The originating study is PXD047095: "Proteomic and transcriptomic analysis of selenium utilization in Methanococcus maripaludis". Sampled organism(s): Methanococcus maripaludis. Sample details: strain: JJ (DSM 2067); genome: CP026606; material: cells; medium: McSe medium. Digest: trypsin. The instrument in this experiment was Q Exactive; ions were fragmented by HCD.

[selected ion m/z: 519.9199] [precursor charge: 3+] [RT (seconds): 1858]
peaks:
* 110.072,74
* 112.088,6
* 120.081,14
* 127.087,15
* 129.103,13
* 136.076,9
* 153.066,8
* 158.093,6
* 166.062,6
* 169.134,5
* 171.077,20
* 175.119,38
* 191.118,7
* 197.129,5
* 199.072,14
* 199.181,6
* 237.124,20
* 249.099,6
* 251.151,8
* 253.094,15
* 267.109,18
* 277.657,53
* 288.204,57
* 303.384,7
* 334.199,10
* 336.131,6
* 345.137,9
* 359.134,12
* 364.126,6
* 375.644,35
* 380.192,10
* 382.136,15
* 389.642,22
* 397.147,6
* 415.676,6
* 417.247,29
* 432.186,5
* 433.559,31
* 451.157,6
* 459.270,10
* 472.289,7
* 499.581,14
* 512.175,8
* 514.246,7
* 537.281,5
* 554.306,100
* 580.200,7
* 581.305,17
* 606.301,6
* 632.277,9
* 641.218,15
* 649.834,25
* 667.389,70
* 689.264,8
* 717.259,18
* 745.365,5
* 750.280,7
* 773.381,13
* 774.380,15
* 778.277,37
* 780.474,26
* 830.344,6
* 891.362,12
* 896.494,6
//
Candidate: [Carbamyl]-SEHDEHLIHEIR (high)
Modified residues: carbamylation on the N-terminus; Elemental formula: C65H100N22O23; Cleavages seen: 10 of 11; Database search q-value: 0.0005; Order not fixed by the main ion series: S1-E2
Interpreted peaks:
m/z 554.306: y(4)
m/z 110.072: immonium H
m/z 667.389: y(5)
m/z 288.204: y(2)
m/z 277.657: y(4)²⁺
m/z 175.119: y(1)
m/z 778.277: b(6)
m/z 433.559: y(10)³⁺
m/z 417.247: y(3)
m/z 780.474: y(6)
m/z 649.834: y(10)²⁺
m/z 389.642: b(6)²⁺
m/z 267.109: int(EH)
m/z 581.305: y(9)²⁺
m/z 382.136: int(EHD)
m/z 253.094: int(HD)
m/z 641.218: b(5)
m/z 891.362: b(7)
m/z 459.270: y(7)²⁺
m/z 334.199: y(5)²⁺
m/z 380.192: int(EHL)
m/z 512.175: b(4)
m/z 251.151: int(HL)
m/z 514.246: precursor-NH3³⁺
m/z 750.280: a(6)
m/z 249.099: int(EH-H2O)
m/z 364.126: int(EHD-H2O)
m/z 158.093: y(1)-NH3
m/z 397.147: b(3)
m/z 112.088: immonium R-NH3
m/z 537.281: y(4)-NH3